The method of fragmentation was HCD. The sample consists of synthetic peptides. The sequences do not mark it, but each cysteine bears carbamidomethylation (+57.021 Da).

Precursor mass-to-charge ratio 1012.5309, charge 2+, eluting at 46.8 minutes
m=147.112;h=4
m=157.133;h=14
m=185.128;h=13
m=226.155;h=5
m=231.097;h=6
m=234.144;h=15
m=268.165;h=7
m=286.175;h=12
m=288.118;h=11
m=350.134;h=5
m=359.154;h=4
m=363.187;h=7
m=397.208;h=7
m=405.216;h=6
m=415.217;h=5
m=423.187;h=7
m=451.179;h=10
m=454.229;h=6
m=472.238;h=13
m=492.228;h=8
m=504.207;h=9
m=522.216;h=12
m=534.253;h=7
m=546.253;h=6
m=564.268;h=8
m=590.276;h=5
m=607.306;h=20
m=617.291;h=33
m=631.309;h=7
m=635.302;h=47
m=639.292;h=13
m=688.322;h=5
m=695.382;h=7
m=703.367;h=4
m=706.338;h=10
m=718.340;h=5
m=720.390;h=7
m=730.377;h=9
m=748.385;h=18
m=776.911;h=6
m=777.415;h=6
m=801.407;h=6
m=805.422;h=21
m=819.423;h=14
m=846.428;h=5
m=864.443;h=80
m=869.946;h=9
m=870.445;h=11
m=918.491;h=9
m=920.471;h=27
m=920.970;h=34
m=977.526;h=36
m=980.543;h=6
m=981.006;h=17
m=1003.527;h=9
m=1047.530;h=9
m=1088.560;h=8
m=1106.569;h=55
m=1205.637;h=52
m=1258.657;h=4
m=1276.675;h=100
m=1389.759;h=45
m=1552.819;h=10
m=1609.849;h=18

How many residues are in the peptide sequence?
The peptide has 18 residues.

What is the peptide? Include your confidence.
AITEGYIAVELPKFEESK
Confidence in the match: 99%

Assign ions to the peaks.
147.112 [y1], 157.133 [a2], 185.128 [b2], 226.155 [PK internal], 231.097 [TE internal], 234.144 [y2], 268.165 [b3-H2O], 286.175 [b3], 288.118 [TEG internal], 350.134 [EGY internal], 363.187 [y3], 397.208 [b4-H2O], 415.217 [b4], 451.179 [TEGY internal], 454.229 [b5-H2O], 472.238 [b5], 492.228 [y4], 534.253 [KFEE internal], 607.306 [a6], 617.291 [b6-H2O], 631.309 [PKFEE internal], 635.302 [b6], 639.292 [y5], 695.382 [y12++], 718.340 [PKFEES internal], 720.390 [a7], 730.377 [b7-H2O], 748.385 [b7], 776.911 [y13++], 777.415 [y13++ M+1], 801.407 [b8-H2O], 805.422 [y14++], 819.423 [b8], 846.428 [y7-H2O], 864.443 [y7], 869.946 [y15++], 870.445 [y15++ M+1], 918.491 [b9], 920.471 [y16++], 920.970 [y16++ M+1], 977.526 [y8], 1003.527 [prec-H2O++], 1047.530 [b10], 1088.560 [y9-H2O], 1106.569 [y9], 1205.637 [y10], 1258.657 [y11-H2O], 1276.675 [y11], 1389.759 [y12], 1552.819 [y13], 1609.849 [y14]